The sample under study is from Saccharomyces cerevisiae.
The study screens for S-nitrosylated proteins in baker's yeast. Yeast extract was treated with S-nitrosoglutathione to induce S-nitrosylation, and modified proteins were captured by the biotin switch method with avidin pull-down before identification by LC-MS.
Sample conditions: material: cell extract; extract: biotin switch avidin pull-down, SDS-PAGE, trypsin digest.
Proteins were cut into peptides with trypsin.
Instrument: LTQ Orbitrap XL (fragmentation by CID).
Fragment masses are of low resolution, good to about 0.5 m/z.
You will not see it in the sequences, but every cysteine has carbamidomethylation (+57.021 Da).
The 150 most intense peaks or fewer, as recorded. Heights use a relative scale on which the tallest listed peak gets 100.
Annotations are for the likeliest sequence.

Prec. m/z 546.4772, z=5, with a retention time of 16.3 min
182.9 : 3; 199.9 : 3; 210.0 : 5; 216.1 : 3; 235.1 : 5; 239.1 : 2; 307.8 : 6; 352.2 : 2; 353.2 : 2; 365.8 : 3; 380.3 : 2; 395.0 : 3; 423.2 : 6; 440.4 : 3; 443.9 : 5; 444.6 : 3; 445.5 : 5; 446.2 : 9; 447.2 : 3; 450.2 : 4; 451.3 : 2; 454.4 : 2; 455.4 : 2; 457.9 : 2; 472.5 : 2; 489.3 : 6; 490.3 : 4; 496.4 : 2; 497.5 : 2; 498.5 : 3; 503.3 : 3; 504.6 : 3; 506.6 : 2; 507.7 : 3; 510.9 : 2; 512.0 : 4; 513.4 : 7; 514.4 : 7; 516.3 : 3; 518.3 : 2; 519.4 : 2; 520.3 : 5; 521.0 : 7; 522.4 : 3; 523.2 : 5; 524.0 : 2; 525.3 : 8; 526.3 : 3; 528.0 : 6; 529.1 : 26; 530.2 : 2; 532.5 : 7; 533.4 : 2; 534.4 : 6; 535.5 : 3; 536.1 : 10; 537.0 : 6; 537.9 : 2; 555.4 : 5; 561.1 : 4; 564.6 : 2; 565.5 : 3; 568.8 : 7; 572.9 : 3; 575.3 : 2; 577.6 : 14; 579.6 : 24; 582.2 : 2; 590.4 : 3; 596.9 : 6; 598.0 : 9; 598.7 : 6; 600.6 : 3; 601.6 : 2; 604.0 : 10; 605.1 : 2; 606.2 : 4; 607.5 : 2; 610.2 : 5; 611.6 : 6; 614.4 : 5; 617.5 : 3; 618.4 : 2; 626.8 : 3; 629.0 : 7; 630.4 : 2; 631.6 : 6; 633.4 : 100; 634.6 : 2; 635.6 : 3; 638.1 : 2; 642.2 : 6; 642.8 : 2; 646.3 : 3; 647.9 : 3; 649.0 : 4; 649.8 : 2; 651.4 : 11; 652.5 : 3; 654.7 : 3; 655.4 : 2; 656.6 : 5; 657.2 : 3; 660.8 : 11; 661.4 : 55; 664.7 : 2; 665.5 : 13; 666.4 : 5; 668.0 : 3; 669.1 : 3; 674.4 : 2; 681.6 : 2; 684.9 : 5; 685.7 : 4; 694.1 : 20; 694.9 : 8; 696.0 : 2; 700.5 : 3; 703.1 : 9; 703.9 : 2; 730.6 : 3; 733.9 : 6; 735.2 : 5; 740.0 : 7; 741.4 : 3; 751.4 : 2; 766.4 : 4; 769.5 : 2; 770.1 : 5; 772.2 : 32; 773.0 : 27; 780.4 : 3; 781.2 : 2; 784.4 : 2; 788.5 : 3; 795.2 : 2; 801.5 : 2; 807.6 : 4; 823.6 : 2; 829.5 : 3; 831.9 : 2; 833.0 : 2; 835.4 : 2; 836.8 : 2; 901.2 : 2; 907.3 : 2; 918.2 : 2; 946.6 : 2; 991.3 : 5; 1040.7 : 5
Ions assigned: y3 at 423.2 | y5 at 651.4 | y10^2 at 665.5 | y16^3 at 661.4 | y17^3 at 694.1 | y19^3 at 772.2 | y5-18 at 633.4 | y14^3 or b16-18^3 at 604.0 | y5 13C at 652.5
Rank 1: AQSKPHVGDENVHHYQLHIDLYK
Chance of being right: 0.99
Molecular formula: C122H182N36O36
Monoisotopic mass: 2727.3517 Da
Share of listed intensity explained: 30%
Backbone bonds with an ion: 6 of 22
From protein: Co-chaperone protein SBA1 (SBA1, P28707)
Protein positions: 51-73
Precursor neutral mass: 2727.350 Da
Order taken from the database: A1-K4, P5-H6, G8-H13, H14-H18, I19-D20, L21-K23